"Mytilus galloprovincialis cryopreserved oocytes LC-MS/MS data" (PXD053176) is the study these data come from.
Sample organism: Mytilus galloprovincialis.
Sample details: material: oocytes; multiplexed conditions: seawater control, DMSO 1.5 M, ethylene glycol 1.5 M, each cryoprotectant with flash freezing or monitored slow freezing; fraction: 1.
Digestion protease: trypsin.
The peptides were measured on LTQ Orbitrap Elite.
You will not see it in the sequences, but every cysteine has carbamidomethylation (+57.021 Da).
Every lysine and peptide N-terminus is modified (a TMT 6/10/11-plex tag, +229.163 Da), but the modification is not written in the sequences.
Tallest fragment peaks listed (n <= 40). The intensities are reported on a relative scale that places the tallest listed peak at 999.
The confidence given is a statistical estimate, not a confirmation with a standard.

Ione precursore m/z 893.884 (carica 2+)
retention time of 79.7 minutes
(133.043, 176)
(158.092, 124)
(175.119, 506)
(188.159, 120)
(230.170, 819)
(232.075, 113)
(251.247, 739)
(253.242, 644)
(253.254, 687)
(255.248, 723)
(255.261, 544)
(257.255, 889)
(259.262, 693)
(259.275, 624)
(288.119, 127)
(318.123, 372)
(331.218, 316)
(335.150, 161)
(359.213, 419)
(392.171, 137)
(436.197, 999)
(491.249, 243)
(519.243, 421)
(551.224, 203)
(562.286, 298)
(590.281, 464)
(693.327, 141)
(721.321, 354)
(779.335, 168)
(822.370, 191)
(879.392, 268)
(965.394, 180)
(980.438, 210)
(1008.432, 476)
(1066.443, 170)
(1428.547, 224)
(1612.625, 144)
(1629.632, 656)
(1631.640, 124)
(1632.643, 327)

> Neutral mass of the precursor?
In daltons, 1785.753, from (m/z − 1.00728) × 2.

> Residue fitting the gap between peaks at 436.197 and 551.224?
Delta = 115.027; match: aspartate (D) (residue mass 115.027).

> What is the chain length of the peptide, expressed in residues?
13 residues in total.

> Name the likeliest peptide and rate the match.
ECAMTGEVEDTCR 0.99

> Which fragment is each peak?
* 436.197 = y(3)
* 230.170 = cleaved tag
* 175.119 = y(1)
* 1008.432 = b(7)
* 590.281 = b(3)
* 519.243 = b(2)
* 359.213 = b(1)
* 318.123 = y(2)-NH3
* 721.321 = b(4)
* 331.218 = a(1)
* 562.286 = a(3)
* 879.392 = b(6)
* 491.249 = a(2)
* 1428.547 = y(12)
* 980.438 = a(7)
* 551.224 = y(4)
* 822.370 = b(5)
* 965.394 = y(8)
* 133.043 = imm C(cam)
* 1066.443 = y(9)
* 779.335 = y(6)
* 335.150 = y(2)
* 693.327 = a(4)
* 288.119 = int(TGE)
* 158.092 = y(1)-NH3
* 232.075 = int(CA)